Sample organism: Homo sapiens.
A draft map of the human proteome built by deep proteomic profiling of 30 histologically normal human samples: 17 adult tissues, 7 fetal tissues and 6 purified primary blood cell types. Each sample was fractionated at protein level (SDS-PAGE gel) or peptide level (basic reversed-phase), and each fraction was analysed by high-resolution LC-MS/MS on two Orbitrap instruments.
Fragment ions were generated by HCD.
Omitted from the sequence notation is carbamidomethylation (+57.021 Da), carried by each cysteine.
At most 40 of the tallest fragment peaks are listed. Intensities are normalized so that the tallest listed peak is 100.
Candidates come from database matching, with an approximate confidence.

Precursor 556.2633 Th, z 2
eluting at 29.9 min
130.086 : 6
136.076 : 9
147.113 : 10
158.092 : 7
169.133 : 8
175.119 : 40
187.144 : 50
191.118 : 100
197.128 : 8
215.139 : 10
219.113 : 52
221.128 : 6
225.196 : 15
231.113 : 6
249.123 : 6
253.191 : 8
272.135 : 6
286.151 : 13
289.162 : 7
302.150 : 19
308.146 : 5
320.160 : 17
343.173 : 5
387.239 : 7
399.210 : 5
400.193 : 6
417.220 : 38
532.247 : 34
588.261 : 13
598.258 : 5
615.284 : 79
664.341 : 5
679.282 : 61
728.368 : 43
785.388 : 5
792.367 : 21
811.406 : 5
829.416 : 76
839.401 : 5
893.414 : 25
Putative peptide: AFTIM[Oxidation]DQNR
Probability correct: 80%
Other candidates: AFTLM[Oxidation]DQNR (prob. 20%)
Measured neutral mass: 1110.512 Da
Peak annotations for the leading candidate: 158.092: y1-NH3 | 175.119: y1 | 187.144: internal-TI-CO | 191.118: a2 | 197.128: internal-TI-H2O | 215.139: internal-TI | 219.113: b2 | 221.128: internal-FT-CO | 231.113: internal-FT-H2O | 249.123: internal-FT | 272.135: y2-NH3 | 289.162: y2 | 302.150: b3-H2O | 320.160: b3 | 399.210: y3-H2O | 400.193: y3-NH3 | 417.220: y3 | 532.247: y4 | 615.284: y5-CH4SO | 679.282: y5 | 728.368: y6-CH4SO | 792.367: y6 | 829.416: y7-CH4SO | 893.414: y7